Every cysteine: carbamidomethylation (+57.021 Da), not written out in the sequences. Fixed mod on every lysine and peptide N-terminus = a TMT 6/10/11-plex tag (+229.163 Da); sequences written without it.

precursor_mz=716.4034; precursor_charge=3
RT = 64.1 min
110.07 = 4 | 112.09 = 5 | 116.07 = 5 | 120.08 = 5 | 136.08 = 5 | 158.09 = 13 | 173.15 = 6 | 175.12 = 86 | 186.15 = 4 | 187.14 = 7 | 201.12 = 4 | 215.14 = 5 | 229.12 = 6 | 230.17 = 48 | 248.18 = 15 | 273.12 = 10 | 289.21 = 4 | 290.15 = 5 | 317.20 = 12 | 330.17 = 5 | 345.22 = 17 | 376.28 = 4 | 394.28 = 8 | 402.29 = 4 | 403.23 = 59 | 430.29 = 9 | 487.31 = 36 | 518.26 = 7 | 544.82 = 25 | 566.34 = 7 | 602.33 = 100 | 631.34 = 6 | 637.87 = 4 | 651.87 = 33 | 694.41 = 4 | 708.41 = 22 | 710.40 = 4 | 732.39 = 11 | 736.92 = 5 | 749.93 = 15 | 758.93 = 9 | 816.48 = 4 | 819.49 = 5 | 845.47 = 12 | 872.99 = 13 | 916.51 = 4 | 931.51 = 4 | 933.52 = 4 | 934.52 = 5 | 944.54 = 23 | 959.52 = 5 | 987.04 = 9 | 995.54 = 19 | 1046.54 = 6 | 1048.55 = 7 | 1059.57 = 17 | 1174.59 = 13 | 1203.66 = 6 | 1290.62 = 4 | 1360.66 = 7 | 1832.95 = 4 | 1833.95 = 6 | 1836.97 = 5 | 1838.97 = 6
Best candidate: SLKADDDVLTIDLDR
Estimated confidence: 99%
Chemical formula: C87[13C]8H161N21[15N]2O32 | Precursor mass error: -0.2 ppm | Share of listed intensity explained: 78% | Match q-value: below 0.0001 | Source protein: DNA topoisomerase 1 (topA, P34185) | Location: 756-770 | Species: Synechococcus elongatus | Observed mass: 2146.188 Da
Peak annotations:
110.07 = 4 [none] | 112.09 = 5 [imm. R-17] | 116.07 = 5 [none] | 120.08 = 5 [none] | 136.08 = 5 [none] | 158.09 = 13 [y1-17] | 173.15 = 6 [none] | 175.12 = 86 [y1] | 186.15 = 4 [none] | 187.14 = 7 [LT-28 internal] | 201.12 = 4 [ID-28 internal] | 215.14 = 5 [LT internal] | 229.12 = 6 [ID internal] | 230.17 = 48 [tag ion] | 248.18 = 15 [none] | 273.12 = 10 [y2-17] | 289.21 = 4 [a1] | 290.15 = 5 [y2] | 317.20 = 12 [b1] | 330.17 = 5 [TID internal] | 345.22 = 17 [none] | 376.28 = 4 [none] | 394.28 = 8 [b3^2] | 402.29 = 4 [a2] | 403.23 = 59 [y3] | 430.29 = 9 [b2] | 487.31 = 36 [b5^2] | 518.26 = 7 [y4] | 544.82 = 25 [b6^2] | 566.34 = 7 [none] | 602.33 = 100 [b7^2] | 631.34 = 6 [y5] | 637.87 = 4 [none] | 651.87 = 33 [b8^2] | 694.41 = 4 [none] | 708.41 = 22 [b9^2] | 710.40 = 4 [prec-18^3] | 732.39 = 11 [y6] | 736.92 = 5 [none] | 749.93 = 15 [b10-18^2] | 758.93 = 9 [b10^2] | 816.48 = 4 [none] | 819.49 = 5 [none] | 845.47 = 12 [y7] | 872.99 = 13 [b12^2] | 916.51 = 4 [none] | 931.51 = 4 [none] | 933.52 = 4 [none] | 934.52 = 5 [none] | 944.54 = 23 [y8] | 959.52 = 5 [none] | 987.04 = 9 [none] | 995.54 = 19 [none] | 1046.54 = 6 [none] | 1048.55 = 7 [none] | 1059.57 = 17 [y9] | 1174.59 = 13 [y10] | 1203.66 = 6 [b7] | 1290.62 = 4 [none] | 1360.66 = 7 [y12] | 1832.95 = 4 [none] | 1833.95 = 6 [none] | 1836.97 = 5 [none] | 1838.97 = 6 [none]

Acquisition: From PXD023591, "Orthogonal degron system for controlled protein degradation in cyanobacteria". Source species: Synechococcus elongatus PCC 7942 = FACHB-805. Experimental condition: strain: PCC 7942; method: TMT labelling, nanoLC-MS/MS Q Exactive HF-X, HCD DDA; mixed conditions: uninduced, 2 h induced, 4 h induced degron system (3 replicates each). The sample was digested using trypsin.